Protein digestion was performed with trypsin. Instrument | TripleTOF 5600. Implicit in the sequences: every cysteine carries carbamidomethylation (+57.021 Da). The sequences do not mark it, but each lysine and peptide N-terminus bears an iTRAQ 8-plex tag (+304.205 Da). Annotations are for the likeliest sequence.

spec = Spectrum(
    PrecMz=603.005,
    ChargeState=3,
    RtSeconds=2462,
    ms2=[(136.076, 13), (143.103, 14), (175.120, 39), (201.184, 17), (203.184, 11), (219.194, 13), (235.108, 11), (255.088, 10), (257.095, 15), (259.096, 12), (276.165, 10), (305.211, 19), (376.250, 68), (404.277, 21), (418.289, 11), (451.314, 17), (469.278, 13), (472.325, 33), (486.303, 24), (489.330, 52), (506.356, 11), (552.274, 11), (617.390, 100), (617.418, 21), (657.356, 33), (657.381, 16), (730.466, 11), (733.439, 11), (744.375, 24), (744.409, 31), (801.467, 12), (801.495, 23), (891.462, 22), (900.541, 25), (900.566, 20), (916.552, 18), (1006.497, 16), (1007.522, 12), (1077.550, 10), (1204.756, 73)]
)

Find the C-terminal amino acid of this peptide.
R, arginine.

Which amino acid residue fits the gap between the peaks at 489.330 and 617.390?
The interval measures 128.060 and matches glutamine (Q), residue mass 128.059.

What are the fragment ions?
ion	m/z
y1	175.120
int. FS	235.108
y2	276.165
whole tag	305.211
b1	376.250
y4-NH3	469.278
y4	486.303
b2	489.330
b3	617.390
y6	657.356
b4	730.466
y7	744.409
y8	891.462
b6	916.552
y9	1006.497
y10	1077.550

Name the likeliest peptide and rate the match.
ALQIADFSGNPLTR
Confidence in the match: confident

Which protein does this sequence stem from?
Leucine rich repeat containing 1 (LRRC1, A0ABI7ZD90), residues 149 to 162.

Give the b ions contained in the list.
b1, b2, b3, b4 and b6.

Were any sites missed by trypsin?
No missed cleavages.